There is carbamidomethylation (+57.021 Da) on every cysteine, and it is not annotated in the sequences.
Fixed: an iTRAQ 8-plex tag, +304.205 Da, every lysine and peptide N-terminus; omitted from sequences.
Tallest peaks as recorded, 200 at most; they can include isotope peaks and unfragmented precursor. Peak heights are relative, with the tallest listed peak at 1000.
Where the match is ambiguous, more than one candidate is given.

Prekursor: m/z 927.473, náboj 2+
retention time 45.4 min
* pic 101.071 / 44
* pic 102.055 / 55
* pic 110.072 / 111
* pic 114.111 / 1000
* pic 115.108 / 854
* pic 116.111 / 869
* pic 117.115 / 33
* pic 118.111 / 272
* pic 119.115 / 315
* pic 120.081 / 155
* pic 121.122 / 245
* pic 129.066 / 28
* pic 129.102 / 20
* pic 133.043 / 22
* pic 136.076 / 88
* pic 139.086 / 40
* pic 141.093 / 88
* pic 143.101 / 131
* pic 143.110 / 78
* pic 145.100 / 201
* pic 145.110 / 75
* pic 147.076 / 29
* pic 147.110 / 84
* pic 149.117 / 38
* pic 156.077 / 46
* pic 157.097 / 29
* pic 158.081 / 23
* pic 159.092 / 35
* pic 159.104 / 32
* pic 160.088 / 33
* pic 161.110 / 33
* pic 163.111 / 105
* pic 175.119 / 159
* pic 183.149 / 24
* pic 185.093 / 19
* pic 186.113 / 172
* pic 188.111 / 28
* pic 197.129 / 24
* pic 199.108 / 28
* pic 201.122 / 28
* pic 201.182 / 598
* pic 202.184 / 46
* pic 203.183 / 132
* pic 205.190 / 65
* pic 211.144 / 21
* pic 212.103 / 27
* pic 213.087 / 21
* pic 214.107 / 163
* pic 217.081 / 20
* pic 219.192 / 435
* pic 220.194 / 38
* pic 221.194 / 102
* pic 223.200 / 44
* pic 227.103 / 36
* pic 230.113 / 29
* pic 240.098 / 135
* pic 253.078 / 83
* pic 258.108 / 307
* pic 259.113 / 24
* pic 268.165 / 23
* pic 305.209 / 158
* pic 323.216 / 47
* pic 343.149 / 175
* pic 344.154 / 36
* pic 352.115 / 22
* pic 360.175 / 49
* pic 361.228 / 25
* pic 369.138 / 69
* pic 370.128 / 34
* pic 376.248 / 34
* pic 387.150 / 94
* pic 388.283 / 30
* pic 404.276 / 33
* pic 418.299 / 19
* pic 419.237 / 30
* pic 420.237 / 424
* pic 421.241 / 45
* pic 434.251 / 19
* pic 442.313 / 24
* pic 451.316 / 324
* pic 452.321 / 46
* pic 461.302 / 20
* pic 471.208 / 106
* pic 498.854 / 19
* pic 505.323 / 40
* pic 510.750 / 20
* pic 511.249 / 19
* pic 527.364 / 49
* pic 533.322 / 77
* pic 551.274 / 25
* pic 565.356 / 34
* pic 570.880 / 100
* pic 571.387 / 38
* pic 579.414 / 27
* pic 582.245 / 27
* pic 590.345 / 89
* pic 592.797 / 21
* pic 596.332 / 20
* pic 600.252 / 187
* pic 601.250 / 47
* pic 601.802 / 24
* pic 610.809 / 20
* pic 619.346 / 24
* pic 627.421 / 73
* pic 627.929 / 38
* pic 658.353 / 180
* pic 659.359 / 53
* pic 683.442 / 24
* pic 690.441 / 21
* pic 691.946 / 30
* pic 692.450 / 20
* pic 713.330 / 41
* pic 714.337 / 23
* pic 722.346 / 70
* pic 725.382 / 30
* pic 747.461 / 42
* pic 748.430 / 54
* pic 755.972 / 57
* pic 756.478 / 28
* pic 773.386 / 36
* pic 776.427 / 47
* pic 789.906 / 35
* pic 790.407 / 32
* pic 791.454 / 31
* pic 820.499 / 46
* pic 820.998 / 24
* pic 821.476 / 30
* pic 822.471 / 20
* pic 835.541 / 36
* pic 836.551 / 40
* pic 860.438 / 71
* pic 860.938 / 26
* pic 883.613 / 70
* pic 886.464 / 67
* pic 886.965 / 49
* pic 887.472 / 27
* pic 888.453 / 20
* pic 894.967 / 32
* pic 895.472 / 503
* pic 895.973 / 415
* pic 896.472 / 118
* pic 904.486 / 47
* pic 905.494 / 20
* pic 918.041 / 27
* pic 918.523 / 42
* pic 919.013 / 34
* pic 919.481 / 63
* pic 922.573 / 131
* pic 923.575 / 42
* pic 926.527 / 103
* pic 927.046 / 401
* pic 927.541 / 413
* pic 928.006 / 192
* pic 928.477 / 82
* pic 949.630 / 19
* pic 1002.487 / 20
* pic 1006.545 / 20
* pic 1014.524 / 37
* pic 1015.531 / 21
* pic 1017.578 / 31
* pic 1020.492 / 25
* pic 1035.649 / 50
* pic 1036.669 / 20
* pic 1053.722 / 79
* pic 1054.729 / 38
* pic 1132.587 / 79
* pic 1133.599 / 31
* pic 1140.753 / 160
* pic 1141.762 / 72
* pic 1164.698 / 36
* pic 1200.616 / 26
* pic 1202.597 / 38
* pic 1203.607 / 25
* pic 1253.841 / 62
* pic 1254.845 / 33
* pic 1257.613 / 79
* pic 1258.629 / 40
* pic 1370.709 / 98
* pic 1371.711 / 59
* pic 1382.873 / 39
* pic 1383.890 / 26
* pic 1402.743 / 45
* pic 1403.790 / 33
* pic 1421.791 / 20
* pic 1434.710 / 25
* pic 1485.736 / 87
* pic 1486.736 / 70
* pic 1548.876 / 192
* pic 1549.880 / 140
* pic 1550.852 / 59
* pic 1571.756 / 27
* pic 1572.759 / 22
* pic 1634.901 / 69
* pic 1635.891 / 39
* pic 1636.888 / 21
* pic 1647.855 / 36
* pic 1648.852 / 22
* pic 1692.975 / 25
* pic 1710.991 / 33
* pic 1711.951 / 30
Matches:
- DLGWQLDTGM(ox)LER (0.90)
Mods: oxidation on M10 | Formula: C73[13C]7H128N21[15N]O26S | Calculated mass: 1852.9296 Da | Bond coverage: 8 of 12 | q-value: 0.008 | Protein: 26S proteasome non-ATPase regulatory subunit 6 (C7M84_014362, A0A423STL8) | Taxon: Penaeus vannamei | Residues the ladder does not order: T8-E12
Peak assignments: imm Q at 101.071, imm E at 102.055, reporter at 114.111, reporter at 115.108, reporter at 116.111, reporter at 117.115, reporter at 118.111, reporter at 119.115, reporter at 121.122, imm W at 159.092, y1 at 175.119, b1 at 420.237, b1 iso1 at 421.241, a2 at 505.323, b2 at 533.322, b3 at 590.345, y6-CH4SO at 658.353, y6-CH4SO iso1 at 659.359, y6 at 722.346, a4 at 748.430, b4 at 776.427, b5-H2O at 886.464, b5-H2O iso1 at 887.472, parent-CH4SO++ at 895.472, parent-CH4SO++ iso1 at 895.973, parent-CH4SO++ iso2 at 896.472, b5 at 904.486, b5 iso1 at 905.494, y9-CH4SO at 1014.524, y9-CH4SO iso1 at 1015.531, b6 at 1017.578, b7 at 1132.587, b7 iso1 at 1133.599, y12-CH4SO at 1370.709, y12-CH4SO iso1 at 1371.711, y12 at 1434.710

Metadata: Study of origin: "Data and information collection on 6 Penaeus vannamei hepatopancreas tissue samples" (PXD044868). Biological source: Penaeus vannamei. Sample conditions: material: hepatopancreas; treatment: white spot syndrome virus infection; time: 12 h post infection. Proteolysis: trypsin. Instrument: Q Exactive HF.